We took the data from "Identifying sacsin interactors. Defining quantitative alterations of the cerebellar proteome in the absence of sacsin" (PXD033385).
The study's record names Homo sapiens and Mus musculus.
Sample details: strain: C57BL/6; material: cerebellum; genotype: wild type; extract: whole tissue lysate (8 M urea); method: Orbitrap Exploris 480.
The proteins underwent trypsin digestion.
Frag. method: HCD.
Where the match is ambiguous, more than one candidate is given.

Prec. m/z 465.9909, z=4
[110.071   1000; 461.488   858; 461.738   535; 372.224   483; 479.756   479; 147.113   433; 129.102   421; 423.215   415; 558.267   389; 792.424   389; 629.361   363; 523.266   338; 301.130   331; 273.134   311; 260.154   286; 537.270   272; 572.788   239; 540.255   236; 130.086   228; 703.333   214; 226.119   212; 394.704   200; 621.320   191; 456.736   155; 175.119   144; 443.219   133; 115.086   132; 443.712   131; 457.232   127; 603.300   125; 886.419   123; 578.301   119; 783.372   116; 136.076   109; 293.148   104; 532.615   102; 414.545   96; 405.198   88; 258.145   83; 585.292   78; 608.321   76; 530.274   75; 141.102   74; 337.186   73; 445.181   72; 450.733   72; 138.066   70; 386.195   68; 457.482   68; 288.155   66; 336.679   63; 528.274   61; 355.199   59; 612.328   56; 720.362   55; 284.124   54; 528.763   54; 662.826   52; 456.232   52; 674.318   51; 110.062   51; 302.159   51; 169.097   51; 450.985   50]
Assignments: y1 = 175.119, y4++ = 260.154, y8++ = 423.215, y9++ = 479.756, y11++ = 572.788, y12++ = 621.320, y12+++ = 414.545, y14++ = 720.362, y15+++ = 532.615, y16+++ = 578.301, b7++ = 394.704, b10++ = 537.270, y6-NH3 = 674.318, b3-NH3 = 405.198, b5-NH3 = 603.300, b5-NH3++ = 302.159, b7-NH3++ = 386.195, b8-NH3 = 886.419, b8-H2O++ = 443.219, b8-NH3++ = 443.712, b10-H2O++ = 528.274, b10-NH3++ = 528.763, b13-H2O++ = 662.826, precursor-H2O++++ = 461.488, precursor-NH3++++ = 461.738, internal-PA-CO = 141.102, internal-PA = 169.097, internal-PAD = 284.124, immonium H = 110.071
Proposed sequence: QHRPTPADLGPGDTSRR 99%
Modified residues: none | Precursor mass error: -0.3 ppm | Bond coverage: 11 of 16 | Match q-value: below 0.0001 | Observed mass: 1859.934 Da | Stretches of unproven order: P4-T5, P11-D13, T14-R16